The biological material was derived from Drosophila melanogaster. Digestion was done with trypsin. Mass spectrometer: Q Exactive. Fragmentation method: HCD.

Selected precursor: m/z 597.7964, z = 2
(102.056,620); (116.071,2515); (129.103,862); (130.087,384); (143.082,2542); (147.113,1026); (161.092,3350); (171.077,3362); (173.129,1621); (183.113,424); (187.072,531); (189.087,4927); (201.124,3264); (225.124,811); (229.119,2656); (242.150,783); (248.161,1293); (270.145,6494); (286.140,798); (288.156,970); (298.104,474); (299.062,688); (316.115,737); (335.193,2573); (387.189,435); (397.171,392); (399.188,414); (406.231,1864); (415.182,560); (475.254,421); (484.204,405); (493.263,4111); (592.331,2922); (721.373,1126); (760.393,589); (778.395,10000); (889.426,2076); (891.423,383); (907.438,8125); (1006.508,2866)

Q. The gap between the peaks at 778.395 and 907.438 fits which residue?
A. The gap comes to 129.043. The residue that fits is glutamate (E), residue mass 129.043.

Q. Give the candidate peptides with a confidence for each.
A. STVEGEVSASTK - confident, 99%

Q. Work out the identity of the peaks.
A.
ion	m/z
y1	147.113
y2	248.161
y3	335.193
y4	406.231
y5	493.263
y6	592.331
y7	721.373
y8	778.395
y9	907.438
y10	1006.508
b2	189.087
b3	288.156
y1-18	129.103
y1-17	130.087
y5-18	475.254
y9-18	889.426
b2-18	171.077
b3-18	270.145
b4-18	399.188
a2	161.092
int TV-28	173.129
int TV-18	183.113
int EG	187.072
int TV	201.124
int VE	229.119
int VEG	286.140
int EGE-18	298.104
int EGE	316.115
int TVEG	387.189
int VEGE	415.182
imm(E)	102.056

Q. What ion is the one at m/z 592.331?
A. The m/z 592.331 peak is y6, meaning the last 6 residues (VSASTK), charge 1+.

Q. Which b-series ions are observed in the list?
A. b2 and b3.

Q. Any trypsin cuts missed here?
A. No.